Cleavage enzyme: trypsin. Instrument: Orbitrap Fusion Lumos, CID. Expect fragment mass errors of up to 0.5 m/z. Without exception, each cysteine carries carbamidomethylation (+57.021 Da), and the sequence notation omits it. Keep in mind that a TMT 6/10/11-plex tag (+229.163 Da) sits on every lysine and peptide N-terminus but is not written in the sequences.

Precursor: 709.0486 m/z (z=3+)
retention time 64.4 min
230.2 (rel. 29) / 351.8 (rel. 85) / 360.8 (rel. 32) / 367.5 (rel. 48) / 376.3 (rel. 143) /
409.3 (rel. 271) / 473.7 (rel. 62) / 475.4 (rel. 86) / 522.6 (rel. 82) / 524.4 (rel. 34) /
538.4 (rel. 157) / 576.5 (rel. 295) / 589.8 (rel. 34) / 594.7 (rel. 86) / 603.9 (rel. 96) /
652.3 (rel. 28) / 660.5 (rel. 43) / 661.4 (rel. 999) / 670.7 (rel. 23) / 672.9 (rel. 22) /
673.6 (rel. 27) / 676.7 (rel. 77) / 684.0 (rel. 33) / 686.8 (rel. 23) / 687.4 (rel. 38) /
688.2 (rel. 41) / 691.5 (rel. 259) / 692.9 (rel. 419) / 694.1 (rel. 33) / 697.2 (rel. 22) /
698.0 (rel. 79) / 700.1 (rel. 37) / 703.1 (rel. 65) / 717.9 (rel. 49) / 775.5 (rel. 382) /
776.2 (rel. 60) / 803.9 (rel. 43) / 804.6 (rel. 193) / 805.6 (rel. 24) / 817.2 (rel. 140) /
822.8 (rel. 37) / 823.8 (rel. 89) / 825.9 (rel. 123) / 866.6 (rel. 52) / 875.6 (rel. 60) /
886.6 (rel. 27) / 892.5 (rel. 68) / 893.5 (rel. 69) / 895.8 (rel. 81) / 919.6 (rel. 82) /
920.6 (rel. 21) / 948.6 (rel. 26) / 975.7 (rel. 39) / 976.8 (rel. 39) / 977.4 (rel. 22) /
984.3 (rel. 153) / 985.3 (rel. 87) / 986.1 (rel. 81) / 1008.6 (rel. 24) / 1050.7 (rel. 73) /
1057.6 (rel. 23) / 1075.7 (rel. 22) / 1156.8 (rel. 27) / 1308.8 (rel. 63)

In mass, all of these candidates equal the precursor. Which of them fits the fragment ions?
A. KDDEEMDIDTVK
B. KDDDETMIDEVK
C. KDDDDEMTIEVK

Best fit: A
Matched b and y ions per candidate: 21 for A, 9 for B and 11 for C.

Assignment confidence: high, 99%
Fragment annotation: b2²⁺ at 351.8; y1 at 376.3; b3²⁺ at 409.3; y2 at 475.4; b5²⁺ at 538.4; y3 at 576.5; b6²⁺ at 603.9; b7²⁺ at 661.4; y4-H2O at 673.6; y4 at 691.5; b8²⁺ at 717.9; b9²⁺ at 775.5; y5 at 804.6; y5 M+1 at 805.6; b10-H2O²⁺ at 817.2; b10²⁺ at 825.9; b11²⁺ at 875.6; y6 at 919.6; y6 M+1 at 920.6; y7 at 1050.7; b5-H2O at 1057.6; b5 at 1075.7; y9 at 1308.8